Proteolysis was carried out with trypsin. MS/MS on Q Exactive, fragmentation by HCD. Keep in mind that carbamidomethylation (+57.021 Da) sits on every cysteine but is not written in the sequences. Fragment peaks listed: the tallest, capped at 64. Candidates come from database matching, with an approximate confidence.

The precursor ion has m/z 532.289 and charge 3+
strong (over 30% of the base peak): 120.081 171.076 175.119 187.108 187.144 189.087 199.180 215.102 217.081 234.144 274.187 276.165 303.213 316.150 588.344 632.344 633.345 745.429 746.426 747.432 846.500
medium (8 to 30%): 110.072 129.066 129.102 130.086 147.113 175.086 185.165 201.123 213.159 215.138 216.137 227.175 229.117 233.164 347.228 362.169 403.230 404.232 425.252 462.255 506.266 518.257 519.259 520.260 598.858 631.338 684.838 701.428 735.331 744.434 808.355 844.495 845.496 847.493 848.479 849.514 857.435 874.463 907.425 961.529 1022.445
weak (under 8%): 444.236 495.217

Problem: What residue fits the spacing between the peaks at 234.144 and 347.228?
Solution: Here the gap is 113.084, a match for leucine or isoleucine (L/I) with its residue mass of 113.084.

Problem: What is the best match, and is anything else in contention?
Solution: LLDLEHQNAVDLSK - firm, 99%

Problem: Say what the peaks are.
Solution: 147.113 = y1, 234.144 = y2, 347.228 = y3, 462.255 = y4, 874.463 = y8, 506.266 = y9++, 684.838 = y12++, 227.175 = b2, 129.102 = y1-H2O, 130.086 = y1-NH3, 857.435 = y8-NH3, 199.180 = a2, 110.072 = immonium H

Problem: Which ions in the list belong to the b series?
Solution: b2.